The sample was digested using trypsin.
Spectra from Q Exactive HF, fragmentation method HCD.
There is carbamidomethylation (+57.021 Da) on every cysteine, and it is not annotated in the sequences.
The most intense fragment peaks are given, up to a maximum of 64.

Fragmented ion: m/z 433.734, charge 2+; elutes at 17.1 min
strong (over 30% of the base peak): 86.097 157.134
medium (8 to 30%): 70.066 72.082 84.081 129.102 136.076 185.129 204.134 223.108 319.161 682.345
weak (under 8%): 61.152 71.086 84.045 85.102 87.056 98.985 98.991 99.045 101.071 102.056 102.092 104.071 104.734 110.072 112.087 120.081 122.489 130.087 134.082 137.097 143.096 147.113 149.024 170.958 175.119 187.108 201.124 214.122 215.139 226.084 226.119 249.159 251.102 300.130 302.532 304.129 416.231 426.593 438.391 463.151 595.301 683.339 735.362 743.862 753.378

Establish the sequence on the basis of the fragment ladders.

The precursor's neutral mass is 865.453 Da, given m/z 433.734 and charge 2+.

Series: y; read from: C-terminus; start: water plus a proton (19.018):
y1 147.113: +128.095 = K
y2 204.134: +57.021 = G
y3 319.161: +115.027 = D
y ion 682.345: +363.184 = a stretch that the mass alone does not identify
y ion 753.378: +71.033 = A
The gap from the last y ion to the whole peptide (MH+) is 113.08, which corresponds to L/I

These singly charged ions give only part of the sequence: LA[gap 363.184]DGK. L = Leu or Ile.

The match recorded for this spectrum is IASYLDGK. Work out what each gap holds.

SYL accounts for the 363.184 gap (calc. 363.179).
Calculated mass 865.455 Da; observed 865.453 Da.

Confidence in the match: almost certain
Peak assignments: [(84.081, "imm. K-NH3"), (86.097, "imm. L/I"), (129.102, "y1-H2O"), (130.087, "y1-NH3"), (136.076, "imm. Y"), (147.113, "y1"), (157.134, "a2"), (185.129, "b2"), (187.108, "y2-NH3"), (204.134, "y2"), (223.108, "internal SY-CO"), (251.102, "internal SY"), (319.161, "y3"), (682.345, "y6"), (735.362, "y7-H2O"), (753.378, "y7")]